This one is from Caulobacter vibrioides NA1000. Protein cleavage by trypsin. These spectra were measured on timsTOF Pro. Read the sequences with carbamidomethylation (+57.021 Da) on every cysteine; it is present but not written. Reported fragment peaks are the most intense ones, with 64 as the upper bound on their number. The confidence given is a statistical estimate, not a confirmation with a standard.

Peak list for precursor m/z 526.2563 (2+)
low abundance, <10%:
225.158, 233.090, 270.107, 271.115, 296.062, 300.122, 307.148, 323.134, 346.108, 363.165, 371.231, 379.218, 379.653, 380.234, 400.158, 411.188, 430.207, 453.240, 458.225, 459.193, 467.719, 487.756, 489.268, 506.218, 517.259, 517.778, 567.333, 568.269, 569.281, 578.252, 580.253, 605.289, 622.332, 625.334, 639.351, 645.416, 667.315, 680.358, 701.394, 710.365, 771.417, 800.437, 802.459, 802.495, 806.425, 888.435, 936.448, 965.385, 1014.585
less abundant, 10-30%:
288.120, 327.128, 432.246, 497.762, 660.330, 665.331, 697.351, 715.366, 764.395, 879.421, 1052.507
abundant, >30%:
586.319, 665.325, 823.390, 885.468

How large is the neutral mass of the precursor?
1050.498 Da, i.e. (m/z − 1.00728) × 2.

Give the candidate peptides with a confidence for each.
ATDVPTYER
Probability: 98%
Not ruled out: none found

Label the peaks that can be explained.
{"270.107": "b3-H2O+", "288.120": "b3+", "568.269": "y4+", "665.325": "y5+", "764.395": "y6+", "879.421": "y7+"}